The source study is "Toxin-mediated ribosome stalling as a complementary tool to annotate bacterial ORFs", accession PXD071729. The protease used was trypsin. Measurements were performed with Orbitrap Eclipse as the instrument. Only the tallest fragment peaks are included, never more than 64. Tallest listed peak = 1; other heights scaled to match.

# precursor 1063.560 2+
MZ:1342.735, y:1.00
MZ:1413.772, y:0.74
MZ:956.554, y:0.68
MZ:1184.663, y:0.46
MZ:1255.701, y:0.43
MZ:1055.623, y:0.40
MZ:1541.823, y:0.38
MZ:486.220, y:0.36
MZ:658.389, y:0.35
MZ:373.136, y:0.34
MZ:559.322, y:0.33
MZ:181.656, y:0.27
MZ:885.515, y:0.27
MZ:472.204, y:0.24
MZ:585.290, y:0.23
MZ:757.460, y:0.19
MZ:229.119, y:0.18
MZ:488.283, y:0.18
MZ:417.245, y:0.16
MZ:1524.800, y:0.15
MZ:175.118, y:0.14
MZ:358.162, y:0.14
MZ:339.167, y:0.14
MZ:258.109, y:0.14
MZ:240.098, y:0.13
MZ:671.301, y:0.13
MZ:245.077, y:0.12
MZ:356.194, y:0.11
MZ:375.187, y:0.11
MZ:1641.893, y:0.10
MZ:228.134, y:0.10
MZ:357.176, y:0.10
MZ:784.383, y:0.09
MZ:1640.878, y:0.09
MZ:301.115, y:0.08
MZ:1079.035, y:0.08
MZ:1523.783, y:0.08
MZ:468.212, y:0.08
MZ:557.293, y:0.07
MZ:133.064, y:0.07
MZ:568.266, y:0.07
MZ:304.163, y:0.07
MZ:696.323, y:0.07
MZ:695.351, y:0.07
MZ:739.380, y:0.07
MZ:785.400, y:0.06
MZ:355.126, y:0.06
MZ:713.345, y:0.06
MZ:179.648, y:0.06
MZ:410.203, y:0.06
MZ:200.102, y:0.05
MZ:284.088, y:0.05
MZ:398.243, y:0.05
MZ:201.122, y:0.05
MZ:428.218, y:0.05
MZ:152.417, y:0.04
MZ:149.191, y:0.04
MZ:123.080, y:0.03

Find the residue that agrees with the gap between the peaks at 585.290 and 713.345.
A difference of 128.055 is observed; it matches glutamine (Q), residue mass 128.059.

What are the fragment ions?
175.118: y1 +R | 304.163: y2 +E | 417.245: y3 +L | 488.283: y4 +A | 559.322: y5 +A | 658.389: y6 +V | 757.460: y7 +V | 885.515: y8 +Q | 956.554: y9 +A | 1055.623: y10 +V | 1184.663: y11 +E | 1255.701: y12 +A | 1342.735: y13 +S | 1413.772: y14 +A | 1541.823: y15 +Q | 229.119: b2 +ID | 358.162: b3 +E | 486.220: b4 +Q | 585.290: b5 +V | 713.345: b6 +Q | 784.383: b7 +A | 1524.800: y15-17 | 468.212: b4-18 | 568.266: b5-17 | 696.323: b6-17 | 201.122: a2 | 557.293: a5 | 200.102: internal QA | 228.134: internal QV | 240.098: internal EQ-18 | 245.077: internal DE | 258.109: internal EQ | 339.167: internal EQV-18 | 355.126: internal DEQ-18 | 356.194: internal QVQ | 357.176: internal EQV | 373.136: internal DEQ | 398.243: internal VAQV | 428.218: internal EVAQ | 472.204: internal DEQV

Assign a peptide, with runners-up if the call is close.
IDEQVQASAEVAQVVAALER - firm, 99%

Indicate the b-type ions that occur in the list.
b2, b3, b4, b5, b6 and b7.